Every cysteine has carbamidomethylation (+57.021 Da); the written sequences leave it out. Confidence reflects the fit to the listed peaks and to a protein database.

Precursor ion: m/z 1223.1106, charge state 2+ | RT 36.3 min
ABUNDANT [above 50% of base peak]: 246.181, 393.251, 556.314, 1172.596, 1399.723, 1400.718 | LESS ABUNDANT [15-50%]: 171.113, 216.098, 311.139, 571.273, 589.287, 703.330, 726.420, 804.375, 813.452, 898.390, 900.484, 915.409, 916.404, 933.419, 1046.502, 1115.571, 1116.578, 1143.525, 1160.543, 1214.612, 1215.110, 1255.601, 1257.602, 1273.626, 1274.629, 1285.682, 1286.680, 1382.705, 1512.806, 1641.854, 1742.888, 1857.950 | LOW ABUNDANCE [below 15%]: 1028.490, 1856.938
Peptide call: [Acetyl]-KTTSENTEINLGSQSSGIYFVK
Match probability: 90%
Mods: acetylation on the N-terminus; Formula: C106H169N27O39; Calculated monoisotopic mass: 2444.2071 Da; Precursor mass error: -0.2 ppm; Bond coverage: 15 of 21; Source protein: cellulase (Fjoh_1022, A5FL64); Location: 428-449; Measured neutral mass: 2444.207 Da
Marked peaks: {"171.113": "b1+", "216.098": "int. NT", "246.181": "y2+", "311.139": "int. YF", "393.251": "y3+", "556.314": "y4+", "571.273": "b5-H2O+", "589.287": "b5+", "703.330": "b6+", "726.420": "y6+", "804.375": "b7+", "813.452": "y7+", "900.484": "y8+", "915.409": "b8-H2O+", "933.419": "b8+", "1028.490": "b9-H2O+", "1046.502": "b9+", "1115.571": "y10+", "1116.578": "y10+ 13C", "1143.525": "b10-NH3+", "1160.543": "b10+", "1172.596": "y11+", "1273.626": "b11+", "1274.629": "b11+ 13C", "1285.682": "y12+", "1286.680": "y12+ 13C", "1382.705": "y13-NH3+", "1399.723": "y13+", "1400.718": "y13+ 13C", "1512.806": "y14+", "1641.854": "y15+", "1742.888": "y16+", "1856.938": "y17+", "1857.950": "y17+ 13C"}

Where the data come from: The analysed material came from Flavobacterium johnsoniae UW101. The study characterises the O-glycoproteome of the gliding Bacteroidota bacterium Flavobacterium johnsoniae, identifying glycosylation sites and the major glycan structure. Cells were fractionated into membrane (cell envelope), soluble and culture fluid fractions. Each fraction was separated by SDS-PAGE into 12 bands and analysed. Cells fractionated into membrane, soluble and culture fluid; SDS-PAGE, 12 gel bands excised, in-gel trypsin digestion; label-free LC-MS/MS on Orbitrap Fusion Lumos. Sample details: strain: UW101; extract: SDS-PAGE gel bands, trypsin digest. The protease used was trypsin. Acquisition was done on Orbitrap Fusion Lumos.